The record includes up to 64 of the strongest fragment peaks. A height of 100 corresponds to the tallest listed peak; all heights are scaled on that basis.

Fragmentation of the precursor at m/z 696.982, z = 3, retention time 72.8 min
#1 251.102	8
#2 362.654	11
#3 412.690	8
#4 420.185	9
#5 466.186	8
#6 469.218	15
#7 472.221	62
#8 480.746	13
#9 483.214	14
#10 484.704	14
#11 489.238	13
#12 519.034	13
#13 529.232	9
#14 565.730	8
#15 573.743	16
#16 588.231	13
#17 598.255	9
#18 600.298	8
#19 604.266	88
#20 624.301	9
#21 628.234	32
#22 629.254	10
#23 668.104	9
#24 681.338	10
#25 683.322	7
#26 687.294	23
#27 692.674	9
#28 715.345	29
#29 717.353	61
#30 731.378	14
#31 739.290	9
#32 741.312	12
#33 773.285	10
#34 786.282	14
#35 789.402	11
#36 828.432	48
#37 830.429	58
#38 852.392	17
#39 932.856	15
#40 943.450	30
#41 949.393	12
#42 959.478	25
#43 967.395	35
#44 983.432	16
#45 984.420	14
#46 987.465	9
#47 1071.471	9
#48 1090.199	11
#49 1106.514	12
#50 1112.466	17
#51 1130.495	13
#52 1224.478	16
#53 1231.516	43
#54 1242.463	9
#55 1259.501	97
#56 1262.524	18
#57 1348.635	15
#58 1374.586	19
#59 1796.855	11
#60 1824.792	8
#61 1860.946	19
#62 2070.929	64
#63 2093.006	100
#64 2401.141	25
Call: RAEDGSVIDYELIDQDAR + an aluminium ion in place of three protons (+23.958 Da) (site open), 90%
Protein match: Annexin A2 (ANXA2, P07355) | Position in protein: 179-196 | Protein's organism: Homo sapiens
Assignments: 472.221 (b4+), 483.214 (y8-H2O++), 489.238 (y4+), 529.232 (b5+), 573.743 (y9++), 598.255 (b6-H2O+), 628.234 (y5+), 715.345 (b7+), 731.378 (b13++), 741.312 (y6+), 828.432 (b8+), 943.450 (b9+), 949.393 (b17-NH3++), 983.432 (y8+), 1106.514 (b10+), 1348.635 (b12+), 1374.586 (y11+)

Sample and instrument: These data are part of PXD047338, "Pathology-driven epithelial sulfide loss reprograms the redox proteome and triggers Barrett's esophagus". The specimen is from Homo sapiens. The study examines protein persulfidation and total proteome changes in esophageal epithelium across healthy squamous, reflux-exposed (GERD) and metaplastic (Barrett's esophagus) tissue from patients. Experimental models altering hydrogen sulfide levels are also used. Sample conditions: material: esophageal biopsy. Peptides were produced with trypsin as the protease. Instrument used: timsTOF Pro 2.